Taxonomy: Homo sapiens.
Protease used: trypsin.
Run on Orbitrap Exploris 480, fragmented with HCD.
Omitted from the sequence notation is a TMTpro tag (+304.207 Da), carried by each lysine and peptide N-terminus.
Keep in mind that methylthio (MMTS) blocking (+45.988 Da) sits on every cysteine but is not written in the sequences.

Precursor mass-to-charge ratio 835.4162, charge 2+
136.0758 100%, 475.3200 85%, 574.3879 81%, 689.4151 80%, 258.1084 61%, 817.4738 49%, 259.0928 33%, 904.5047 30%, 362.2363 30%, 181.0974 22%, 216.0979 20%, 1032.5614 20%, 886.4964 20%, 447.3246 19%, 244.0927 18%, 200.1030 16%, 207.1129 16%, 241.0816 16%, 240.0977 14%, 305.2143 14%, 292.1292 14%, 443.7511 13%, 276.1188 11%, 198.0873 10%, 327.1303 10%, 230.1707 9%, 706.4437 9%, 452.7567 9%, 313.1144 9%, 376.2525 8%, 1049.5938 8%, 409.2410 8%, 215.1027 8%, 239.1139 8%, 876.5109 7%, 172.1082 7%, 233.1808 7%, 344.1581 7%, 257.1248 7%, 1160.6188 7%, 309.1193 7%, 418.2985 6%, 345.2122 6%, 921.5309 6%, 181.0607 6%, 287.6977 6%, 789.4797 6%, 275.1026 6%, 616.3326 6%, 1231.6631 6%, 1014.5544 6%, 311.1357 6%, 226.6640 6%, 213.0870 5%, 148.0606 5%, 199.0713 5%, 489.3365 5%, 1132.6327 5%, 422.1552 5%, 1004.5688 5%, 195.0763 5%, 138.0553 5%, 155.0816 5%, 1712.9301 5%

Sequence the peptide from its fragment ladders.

Neutral mass 1668.818 Da (precursor m/z 835.4162, 2+).

In the b series, reading runs from the N-terminus and begins at a proton (1.007):
b1 362.2363: +361.2290 = G with the terminal +304.21
b2 475.3200: +113.0837 = L/I
b3 574.3879: +99.0679 = V
b4 689.4151: +115.0272 = D
b5 817.4738: +128.0587 = Q
b6 904.5047: +87.0309 = S
b7 1032.5614: +128.0567 = Q
b8 1160.6188: +128.0574 = Q
b9 1231.6631: +71.0443 = A
Last b -> MH+ - H2O (whole peptide): 420.15 = an unassigned stretch

From these steps alone: GLVDQSQQA{420.15}. Read L as L or I.

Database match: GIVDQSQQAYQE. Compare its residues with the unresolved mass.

420.15 Da is YQE, whose residues add up to 420.164.
Peptide mass: 1668.828 Da (calculated).

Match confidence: confident
Fragment annotation: 136.0758 is imm(Y) | 475.3200 is b2 | 574.3879 is b3 | 689.4151 is b4 | 258.1084 is y2-H2O | 817.4738 is b5 | 259.0928 is y2-NH3 | 904.5047 is b6 | 362.2363 is b1 | 216.0979 is internal-QS | 1032.5614 is b7 | 886.4964 is b6-H2O | 447.3246 is a2 | 244.0927 is internal-DQ | 200.1030 is internal-QA | 305.2143 is tag ion | 292.1292 is internal-YQ | 276.1188 is y2 | 198.0873 is internal-QS-H2O | 215.1027 is internal-VD | 876.5109 is a6 | 172.1082 is internal-QA-CO | 344.1581 is internal-QSQ | 257.1248 is internal-QQ | 1160.6188 is b8 | 789.4797 is a5 | 1231.6631 is b9 | 1014.5544 is b7-H2O | 148.0606 is y1 | 1132.6327 is a8 | 422.1552 is y3-NH3 | 1004.5688 is a7